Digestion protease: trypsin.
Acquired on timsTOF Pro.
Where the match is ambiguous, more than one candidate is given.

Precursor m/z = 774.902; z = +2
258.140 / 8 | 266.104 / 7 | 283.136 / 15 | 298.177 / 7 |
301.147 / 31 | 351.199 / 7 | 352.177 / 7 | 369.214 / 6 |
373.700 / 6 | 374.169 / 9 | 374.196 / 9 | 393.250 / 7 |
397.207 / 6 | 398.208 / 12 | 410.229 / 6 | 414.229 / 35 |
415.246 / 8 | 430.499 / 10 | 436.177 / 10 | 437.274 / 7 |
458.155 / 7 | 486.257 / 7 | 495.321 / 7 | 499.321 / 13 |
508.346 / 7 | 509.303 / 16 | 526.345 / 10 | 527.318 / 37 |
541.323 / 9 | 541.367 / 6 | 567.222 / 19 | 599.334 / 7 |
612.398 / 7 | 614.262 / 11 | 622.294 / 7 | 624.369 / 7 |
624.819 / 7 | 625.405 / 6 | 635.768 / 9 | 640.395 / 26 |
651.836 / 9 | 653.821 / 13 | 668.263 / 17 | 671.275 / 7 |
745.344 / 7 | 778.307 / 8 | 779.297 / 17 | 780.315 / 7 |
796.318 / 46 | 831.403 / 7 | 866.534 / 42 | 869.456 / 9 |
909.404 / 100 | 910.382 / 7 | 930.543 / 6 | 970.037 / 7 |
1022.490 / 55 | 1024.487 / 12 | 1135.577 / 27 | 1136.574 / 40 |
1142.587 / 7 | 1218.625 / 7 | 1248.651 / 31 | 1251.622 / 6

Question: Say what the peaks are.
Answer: 909.404 is y7, 1022.490 is y8, 796.318 is y6, 527.318 is b5, 414.229 is b4, 1248.651 is y10, 301.147 is b3, 1135.577 is y9, 640.395 is b6, 567.222 is y4, 668.263 is y5, 779.297 is y6-17, 509.303 is b5-18, 283.136 is b3-18, 499.321 is a5, 436.177 is y3, 778.307 is y6-18, 258.140 is y2-18, 612.398 is a6, 397.207 is b4-17

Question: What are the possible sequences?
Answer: {"NSVLLLIQTMC(cam)EK": "confident, 99%"}

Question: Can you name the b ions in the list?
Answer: b3, b4, b5 and b6.